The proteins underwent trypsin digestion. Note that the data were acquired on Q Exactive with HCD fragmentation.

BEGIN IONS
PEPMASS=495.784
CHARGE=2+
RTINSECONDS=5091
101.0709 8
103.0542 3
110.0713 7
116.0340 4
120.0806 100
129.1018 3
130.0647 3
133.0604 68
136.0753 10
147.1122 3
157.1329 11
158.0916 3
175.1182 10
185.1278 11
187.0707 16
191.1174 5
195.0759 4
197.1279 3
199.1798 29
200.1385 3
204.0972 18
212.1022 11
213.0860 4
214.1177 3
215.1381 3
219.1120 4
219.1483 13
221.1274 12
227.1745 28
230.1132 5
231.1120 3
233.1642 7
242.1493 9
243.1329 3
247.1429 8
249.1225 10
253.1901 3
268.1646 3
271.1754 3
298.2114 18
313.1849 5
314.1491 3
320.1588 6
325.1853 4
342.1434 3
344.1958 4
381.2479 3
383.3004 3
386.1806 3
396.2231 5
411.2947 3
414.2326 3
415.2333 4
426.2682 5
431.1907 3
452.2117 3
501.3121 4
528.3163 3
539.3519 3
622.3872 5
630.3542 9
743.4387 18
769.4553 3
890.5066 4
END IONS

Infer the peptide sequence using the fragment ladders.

A precursor at m/z 495.784 with charge 2+ means a neutral mass of 989.553 Da.

y ladder from the C-terminus, baseline water + proton = 19.018:
y1 133.0604: +114.0426 = N
y2 204.0972: +71.0368 = A
y4 452.2117: +248.1145 = a gap that may be F + T (this step gives no order)
From the last y ion to the intact peptide (MH+): 538.35 = a stretch that the mass alone does not identify

From the N-terminus, the b series, with one proton (1.007) as its origin:
b2 227.1745: +226.1672 = tentatively L/I + L/I
b3 298.2114: +71.0369 = A
b4 411.2947: +113.0833 = L/I
b5 539.3519: +128.0572 = Q

Together the steps give <226.1672>ALQ<248.1145>AN, with each open stretch written as its mass. Read L as L or I.

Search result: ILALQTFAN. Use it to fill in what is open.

- IL: calculated 226.168, observed 226.1672
- TF: calculated 248.116, observed 248.1145
Its calculated mass is 989.555 Da, and the precursor gives 989.553.

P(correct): 99%
Matched peaks: 133.0604 = y1 | 204.0972 = y2 | 452.2117 = y4 | 227.1745 = b2 | 298.2114 = b3 | 411.2947 = b4 | 539.3519 = b5 | 116.0340 = y1-NH3 | 187.0707 = y2-NH3 | 622.3872 = b6-H2O | 769.4553 = b7-H2O | 199.1798 = a2 | 383.3004 = a4 | 157.1329 = int(LA-CO) | 185.1278 = int(LA) | 191.1174 = int(FA-CO) | 212.1022 = int(QT-H2O) | 219.1120 = int(FA) | 221.1274 = int(TF-CO) | 230.1132 = int(QT) | 231.1120 = int(TF-H2O) | 242.1493 = int(LQ) | 249.1225 = int(TF) | 313.1849 = int(ALQ) | 320.1588 = int(TFA) | 414.2326 = int(ALQT) | 426.2682 = int(LALQ) | 101.0709 = Q immonium | 120.0806 = F immonium